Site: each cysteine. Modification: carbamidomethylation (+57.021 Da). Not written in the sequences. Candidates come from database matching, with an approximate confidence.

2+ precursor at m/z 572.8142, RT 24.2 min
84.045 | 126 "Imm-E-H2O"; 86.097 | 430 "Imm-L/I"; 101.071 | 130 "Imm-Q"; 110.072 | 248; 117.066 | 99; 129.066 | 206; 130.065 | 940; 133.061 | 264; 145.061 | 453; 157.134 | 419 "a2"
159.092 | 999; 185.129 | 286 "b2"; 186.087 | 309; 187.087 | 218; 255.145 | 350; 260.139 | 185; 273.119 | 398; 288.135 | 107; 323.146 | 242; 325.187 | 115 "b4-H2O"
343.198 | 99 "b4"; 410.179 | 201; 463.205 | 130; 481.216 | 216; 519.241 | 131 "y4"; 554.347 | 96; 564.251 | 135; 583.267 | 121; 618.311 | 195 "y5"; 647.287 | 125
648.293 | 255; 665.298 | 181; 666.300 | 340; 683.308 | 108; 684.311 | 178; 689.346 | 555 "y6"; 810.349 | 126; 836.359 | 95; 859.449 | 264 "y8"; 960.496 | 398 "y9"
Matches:
  ALTGIAVEQDK, 0.99
Modifications: none; Molecular formula: C49H85N13O18; Calculated mass: 1143.6136 Da; Precursor mass error: +0.3 ppm; Intensity explained: 30%; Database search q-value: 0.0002; Order not shown by the fragments: A1-L2, E8-K11

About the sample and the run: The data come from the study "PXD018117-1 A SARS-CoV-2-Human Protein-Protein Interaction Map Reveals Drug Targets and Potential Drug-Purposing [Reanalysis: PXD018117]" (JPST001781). Digest: trypsin. The instrument in this experiment was Q Exactive Plus.